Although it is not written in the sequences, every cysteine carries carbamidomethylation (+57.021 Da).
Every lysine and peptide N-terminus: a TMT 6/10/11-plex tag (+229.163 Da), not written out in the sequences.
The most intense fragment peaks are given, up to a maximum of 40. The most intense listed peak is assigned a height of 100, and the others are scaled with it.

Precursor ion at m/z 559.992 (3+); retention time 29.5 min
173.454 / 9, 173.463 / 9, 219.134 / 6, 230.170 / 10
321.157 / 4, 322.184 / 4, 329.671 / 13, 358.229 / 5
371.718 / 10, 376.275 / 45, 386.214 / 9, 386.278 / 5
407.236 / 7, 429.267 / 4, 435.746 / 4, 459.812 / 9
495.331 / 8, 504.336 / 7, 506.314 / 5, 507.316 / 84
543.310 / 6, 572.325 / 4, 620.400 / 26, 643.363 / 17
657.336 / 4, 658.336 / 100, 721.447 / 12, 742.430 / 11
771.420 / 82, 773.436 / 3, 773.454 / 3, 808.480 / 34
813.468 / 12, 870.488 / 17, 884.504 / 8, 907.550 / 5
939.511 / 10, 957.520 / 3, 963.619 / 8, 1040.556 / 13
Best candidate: QANDLVSTLMK (prob. 99%)
Formula: C67[13C]8H130N16[15N]2O22S
Source protein: Unconventional myosin-Ie (MYO1E, Q12965)
Protein positions: 568-578
Neutral mass: 1676.954 Da
Order not fixed by the main ion series: none
Assignments: 658.336: b4, 507.316: y2, 771.420: b5, 376.275: y1, 808.480: y5, 620.400: y3, 870.488: b6, 1040.556: b8-H2O, 721.447: y4, 230.170: tag ion, 939.511: b7-H2O, 543.310: b3, 907.550: y6, 358.229: b1, 429.267: b2, 957.520: b7

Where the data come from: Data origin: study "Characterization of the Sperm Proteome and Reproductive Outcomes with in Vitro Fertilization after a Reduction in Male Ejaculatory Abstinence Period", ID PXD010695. The origin of the sample is Homo sapiens. The study asks why semen from a short ejaculatory abstinence gives better sperm quality and IVF outcomes. Normal men gave a semen sample after 3–7 days of abstinence and a second one after 1–3 hours, and sperm proteomes and protein lysine modifications were compared between the two abstinence periods. For digestion, trypsin was used. Setup: Orbitrap Fusion, HCD.